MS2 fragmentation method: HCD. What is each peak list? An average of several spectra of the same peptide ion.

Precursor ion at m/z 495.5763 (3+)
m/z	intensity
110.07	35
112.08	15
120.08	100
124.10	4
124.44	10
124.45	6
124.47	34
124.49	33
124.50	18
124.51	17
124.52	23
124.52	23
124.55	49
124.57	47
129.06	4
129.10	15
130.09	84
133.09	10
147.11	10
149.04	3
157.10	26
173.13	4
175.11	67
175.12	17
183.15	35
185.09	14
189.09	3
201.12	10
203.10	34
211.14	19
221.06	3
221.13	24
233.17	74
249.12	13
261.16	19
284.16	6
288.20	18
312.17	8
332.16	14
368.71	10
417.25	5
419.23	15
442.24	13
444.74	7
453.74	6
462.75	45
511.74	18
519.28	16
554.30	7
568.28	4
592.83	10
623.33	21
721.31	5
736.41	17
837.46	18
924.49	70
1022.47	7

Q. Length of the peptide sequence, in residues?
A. 12 amino acid residues.

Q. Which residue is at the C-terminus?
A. R (arginine).

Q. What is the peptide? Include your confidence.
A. TTFISTIS[+79.9663]HELR (prob. 99%)

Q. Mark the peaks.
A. 120.08 [immonium F]; 233.17 [internal FI-CO]; 924.49 [y8-H3PO4]; 175.11 [a2]; 462.75 [y8-H3PO4^2+]; 110.07 [immonium H]; 203.10 [b2]; 221.13 [internal TF-CO]; 623.33 [y5-H3PO4]; 261.16 [internal FI]; 837.46 [y7-H3PO4]; 511.74 [y8^2+]; 288.20 [y2]; 736.41 [y6-H3PO4]; 175.12 [y1]; 419.23 [y7-H3PO4^2+]; 332.16 [b3-H2O]; 185.09 [b2-H2O]; 249.12 [internal TF]; 368.71 [y6-H3PO4^2+]; 592.83 [y10-H3PO4^2+]; 201.12 [internal IS]; 312.17 [y5-H3PO4^2+]; 554.30 [y4]; 1022.47 [y8]; 417.25 [y3]; 721.31 [y5]; 568.28 [y9^2+]; 173.13 [internal IS-CO]; 189.09 [internal ST]

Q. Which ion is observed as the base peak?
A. m/z 120.08 = immonium F; the immonium ion of phenylalanine.

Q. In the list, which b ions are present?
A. b2.